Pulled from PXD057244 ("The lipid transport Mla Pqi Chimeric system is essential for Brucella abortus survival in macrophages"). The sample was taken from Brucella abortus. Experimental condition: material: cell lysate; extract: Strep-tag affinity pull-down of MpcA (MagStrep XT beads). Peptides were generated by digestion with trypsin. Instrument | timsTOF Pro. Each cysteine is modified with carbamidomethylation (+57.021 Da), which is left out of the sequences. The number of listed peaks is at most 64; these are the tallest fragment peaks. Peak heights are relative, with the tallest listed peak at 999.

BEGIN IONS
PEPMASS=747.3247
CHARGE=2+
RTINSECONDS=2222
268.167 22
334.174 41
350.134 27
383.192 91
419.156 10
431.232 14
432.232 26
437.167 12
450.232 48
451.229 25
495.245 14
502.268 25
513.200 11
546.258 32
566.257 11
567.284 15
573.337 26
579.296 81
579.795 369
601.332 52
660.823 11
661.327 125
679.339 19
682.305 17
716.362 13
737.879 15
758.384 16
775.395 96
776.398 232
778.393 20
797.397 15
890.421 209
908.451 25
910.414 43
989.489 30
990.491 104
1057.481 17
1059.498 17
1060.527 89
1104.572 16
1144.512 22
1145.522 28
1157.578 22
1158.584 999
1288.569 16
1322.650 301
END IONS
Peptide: DAYSFDLDYEGAK (confidence 0.90)
Modified residues: none; Chemical formula: C67H92N14O25; Precursor mass error: -0.6 ppm; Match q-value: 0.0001; Species: Brucella abortus; Precursor neutral mass: 1492.635 Da; Order taken from the database: D1-Y3, D6-L7, Y9-K13
Fragment matches: y5 (567.284), y6 (682.305), y8 (910.414), y9 (1057.481), y10 (1144.512), b3 (350.134), b4 (437.167), b4-H2O (419.156), y10 iso1 (1145.522)
Looks chimeric with: GIYPAVDPLDSTSR, 2+, precursor 745.88. Ions: b3 (334.174), b4 (431.232), y4 (450.232), b5 (502.268), b6 (601.332), b7 (716.362), y7 (775.395), y8 (890.421), y9 (989.489), y10 (1060.527), y11 (1157.578)